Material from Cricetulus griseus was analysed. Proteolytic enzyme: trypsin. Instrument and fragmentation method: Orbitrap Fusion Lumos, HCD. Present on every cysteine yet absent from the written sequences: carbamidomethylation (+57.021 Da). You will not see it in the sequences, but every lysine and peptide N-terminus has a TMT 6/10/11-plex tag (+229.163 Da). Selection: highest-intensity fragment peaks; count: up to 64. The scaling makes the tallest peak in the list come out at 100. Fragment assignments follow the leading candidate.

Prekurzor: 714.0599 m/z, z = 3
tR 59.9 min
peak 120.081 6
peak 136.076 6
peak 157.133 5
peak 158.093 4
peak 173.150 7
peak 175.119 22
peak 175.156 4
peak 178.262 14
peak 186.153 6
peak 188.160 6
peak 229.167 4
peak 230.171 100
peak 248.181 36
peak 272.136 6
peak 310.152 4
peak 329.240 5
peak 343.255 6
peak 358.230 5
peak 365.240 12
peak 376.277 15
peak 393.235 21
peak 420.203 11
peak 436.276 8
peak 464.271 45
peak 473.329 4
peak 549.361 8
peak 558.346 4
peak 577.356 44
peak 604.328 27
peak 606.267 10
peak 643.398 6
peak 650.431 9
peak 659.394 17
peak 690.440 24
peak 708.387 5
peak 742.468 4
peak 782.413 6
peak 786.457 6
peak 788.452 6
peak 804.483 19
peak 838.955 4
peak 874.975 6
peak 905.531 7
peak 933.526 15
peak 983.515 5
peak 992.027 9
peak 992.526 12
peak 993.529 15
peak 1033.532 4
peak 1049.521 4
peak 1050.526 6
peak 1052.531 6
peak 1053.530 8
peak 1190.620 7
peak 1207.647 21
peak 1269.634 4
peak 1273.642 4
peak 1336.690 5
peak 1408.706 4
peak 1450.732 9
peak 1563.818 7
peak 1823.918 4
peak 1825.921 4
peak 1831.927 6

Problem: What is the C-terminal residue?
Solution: It is arginine (R).

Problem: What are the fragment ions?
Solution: 175.119 (y1 +R), 420.203 (y3 +MN), 606.267 (y5 +GE), 1207.647 (y8 +PFK), 604.328 (y8++), 1336.690 (y9 +E), 1450.732 (y10 +N), 1563.818 (y11 +L), 782.413 (y11++), 838.955 (y12++ +I), 393.235 (b1 +Y), 464.271 (b2 +A), 577.356 (b3 +I), 690.440 (b4 +L), 804.483 (b5 +N), 933.526 (b6 +E), 158.093 (y1-NH3), 272.136 (y2-NH3), 1190.620 (y8-NH3), 365.240 (a1), 436.276 (a2), 549.361 (a3), 905.531 (a6), 708.387 (precursor-NH3+++), 788.452 (PFKGE internal), 120.081 (Imm-F), 136.076 (Imm-Y), 230.171 (tag ion)

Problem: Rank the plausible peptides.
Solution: YAILNEPFKGEMNR (confidence 99%)

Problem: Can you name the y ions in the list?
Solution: y1, y3, y5, y8, y9, y10, y11 and y12.

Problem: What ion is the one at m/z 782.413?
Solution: Peak m/z 782.413 -> y11++: the last 11 residues (LNEPFKGEMNR), charge 2+.

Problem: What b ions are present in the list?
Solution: b1, b2, b3, b4, b5 and b6.